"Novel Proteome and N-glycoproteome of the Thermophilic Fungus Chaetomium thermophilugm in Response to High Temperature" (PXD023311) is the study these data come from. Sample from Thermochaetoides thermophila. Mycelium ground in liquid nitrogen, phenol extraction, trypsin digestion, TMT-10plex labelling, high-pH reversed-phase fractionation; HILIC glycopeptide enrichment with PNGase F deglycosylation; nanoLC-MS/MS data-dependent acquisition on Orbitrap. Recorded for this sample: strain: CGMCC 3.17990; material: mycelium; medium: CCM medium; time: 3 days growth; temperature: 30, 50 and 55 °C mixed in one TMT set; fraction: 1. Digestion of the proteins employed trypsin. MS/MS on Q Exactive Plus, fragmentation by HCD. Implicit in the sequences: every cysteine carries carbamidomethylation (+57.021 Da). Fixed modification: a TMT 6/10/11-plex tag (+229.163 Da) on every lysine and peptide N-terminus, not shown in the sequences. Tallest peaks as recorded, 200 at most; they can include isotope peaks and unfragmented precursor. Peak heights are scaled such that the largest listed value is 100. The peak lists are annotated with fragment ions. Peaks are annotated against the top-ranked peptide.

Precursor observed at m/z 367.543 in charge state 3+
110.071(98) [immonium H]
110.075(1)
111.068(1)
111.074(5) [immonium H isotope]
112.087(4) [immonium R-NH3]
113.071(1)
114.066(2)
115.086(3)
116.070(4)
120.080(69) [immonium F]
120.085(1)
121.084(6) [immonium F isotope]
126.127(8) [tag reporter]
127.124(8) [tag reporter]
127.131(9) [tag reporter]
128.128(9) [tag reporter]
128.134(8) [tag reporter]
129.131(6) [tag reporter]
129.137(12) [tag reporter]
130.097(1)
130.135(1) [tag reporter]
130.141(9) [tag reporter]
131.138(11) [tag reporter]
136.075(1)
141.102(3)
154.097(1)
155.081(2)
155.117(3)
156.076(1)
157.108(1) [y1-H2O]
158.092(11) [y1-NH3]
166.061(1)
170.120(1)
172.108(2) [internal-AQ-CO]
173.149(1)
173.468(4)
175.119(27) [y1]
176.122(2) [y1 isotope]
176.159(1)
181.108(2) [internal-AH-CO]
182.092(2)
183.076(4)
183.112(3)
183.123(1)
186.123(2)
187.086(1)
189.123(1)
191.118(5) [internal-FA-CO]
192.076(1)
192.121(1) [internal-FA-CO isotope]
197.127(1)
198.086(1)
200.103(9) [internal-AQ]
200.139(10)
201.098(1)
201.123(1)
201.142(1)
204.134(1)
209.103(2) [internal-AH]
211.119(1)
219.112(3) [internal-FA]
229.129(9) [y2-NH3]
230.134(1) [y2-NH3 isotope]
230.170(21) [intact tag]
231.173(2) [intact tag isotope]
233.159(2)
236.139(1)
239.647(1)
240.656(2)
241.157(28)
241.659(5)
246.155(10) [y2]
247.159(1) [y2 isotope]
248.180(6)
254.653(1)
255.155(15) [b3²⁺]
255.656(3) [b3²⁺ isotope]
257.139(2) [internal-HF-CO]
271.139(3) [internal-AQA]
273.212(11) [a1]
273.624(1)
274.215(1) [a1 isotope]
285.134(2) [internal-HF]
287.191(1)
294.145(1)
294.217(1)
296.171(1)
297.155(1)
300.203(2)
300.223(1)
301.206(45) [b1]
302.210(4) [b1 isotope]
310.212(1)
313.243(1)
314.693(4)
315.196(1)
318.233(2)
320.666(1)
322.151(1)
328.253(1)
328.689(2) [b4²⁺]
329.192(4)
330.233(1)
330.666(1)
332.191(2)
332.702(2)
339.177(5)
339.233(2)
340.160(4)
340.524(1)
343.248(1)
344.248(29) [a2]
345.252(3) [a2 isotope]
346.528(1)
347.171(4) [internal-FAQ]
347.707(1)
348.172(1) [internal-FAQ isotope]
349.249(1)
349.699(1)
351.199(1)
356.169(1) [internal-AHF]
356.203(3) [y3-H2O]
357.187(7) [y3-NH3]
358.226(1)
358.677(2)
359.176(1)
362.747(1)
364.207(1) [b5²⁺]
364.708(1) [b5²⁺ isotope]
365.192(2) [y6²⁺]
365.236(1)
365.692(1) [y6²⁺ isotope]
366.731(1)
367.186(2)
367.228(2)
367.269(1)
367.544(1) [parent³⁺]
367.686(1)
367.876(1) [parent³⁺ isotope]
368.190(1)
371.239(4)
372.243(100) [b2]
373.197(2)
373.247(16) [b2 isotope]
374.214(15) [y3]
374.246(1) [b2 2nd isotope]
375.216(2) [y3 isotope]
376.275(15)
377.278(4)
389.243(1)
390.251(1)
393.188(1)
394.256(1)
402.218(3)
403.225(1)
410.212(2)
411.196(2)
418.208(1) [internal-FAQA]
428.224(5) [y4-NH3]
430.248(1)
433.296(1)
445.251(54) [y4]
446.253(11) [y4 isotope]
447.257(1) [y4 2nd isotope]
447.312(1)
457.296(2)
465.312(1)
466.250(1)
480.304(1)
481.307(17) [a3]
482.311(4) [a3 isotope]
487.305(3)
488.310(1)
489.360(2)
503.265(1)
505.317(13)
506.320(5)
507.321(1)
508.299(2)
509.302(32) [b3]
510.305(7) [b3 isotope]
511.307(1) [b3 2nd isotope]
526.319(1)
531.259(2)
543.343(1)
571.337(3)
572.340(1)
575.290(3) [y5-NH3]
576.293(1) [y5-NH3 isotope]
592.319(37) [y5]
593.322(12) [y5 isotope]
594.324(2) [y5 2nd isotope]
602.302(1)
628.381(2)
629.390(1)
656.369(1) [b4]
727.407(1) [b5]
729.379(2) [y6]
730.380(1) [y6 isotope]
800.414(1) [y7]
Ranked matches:
1) AAHFAQAR (prob. 99%)
Mods: only the fixed ones
Formula: C46[13C]4H78N15[15N]O12
Backbone bonds with an ion: 7 of 7
From protein: L-lactate dehydrogenase (CTHT_0055530, G0SC13)
Position in protein: 58-65
Protein's organism: Chaetomium thermophilum